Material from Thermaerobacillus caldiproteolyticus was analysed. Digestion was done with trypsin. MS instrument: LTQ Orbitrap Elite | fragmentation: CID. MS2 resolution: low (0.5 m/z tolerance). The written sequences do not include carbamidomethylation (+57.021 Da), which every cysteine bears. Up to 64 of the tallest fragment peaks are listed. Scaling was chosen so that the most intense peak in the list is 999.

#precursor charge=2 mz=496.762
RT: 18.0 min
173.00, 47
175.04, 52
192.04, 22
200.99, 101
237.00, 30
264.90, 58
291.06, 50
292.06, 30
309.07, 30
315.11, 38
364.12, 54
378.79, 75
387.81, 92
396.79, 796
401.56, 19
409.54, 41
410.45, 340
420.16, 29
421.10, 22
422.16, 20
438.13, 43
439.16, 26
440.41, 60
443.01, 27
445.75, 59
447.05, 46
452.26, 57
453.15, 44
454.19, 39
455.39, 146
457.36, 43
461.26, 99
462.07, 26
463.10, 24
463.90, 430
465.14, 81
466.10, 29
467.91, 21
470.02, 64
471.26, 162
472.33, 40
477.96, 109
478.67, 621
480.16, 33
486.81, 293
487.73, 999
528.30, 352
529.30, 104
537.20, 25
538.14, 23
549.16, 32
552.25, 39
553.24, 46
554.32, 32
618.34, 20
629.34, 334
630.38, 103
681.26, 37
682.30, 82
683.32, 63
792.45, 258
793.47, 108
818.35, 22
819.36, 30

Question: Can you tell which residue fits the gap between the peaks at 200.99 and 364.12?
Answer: They sit 163.13 apart, and that matches tyrosine (Y) (residue mass 163.06).

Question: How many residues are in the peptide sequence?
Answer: Length: 9 residues.

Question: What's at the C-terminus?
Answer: Arginine [R].

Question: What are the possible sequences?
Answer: AEYTGPAKR
Confidence: 0.99

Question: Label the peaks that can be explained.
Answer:
| m/z | ion |
|---|---|
| 487.73 | p-H2O 2+ |
| 396.79 | y7 2+ |
| 528.30 | y5 |
| 629.34 | y6 |
| 792.45 | y7 |
| 471.26 | y4 |
| 793.47 | y7 iso1 |
| 529.30 | y5 iso1 |
| 630.38 | y6 iso1 |
| 200.99 | b2 |
| 461.26 | y8 2+ |
| 387.81 | y7-H2O 2+ |
| 364.12 | b3 |
| 175.04 | y1 |
| 173.00 | a2 |
| 472.33 | y4 iso1 |
| 818.35 | b8 |

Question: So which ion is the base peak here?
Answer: For m/z 487.73, the assignment is p-H2O 2+: the whole peptide after loss of water.

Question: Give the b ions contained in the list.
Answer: b2, b3 and b8.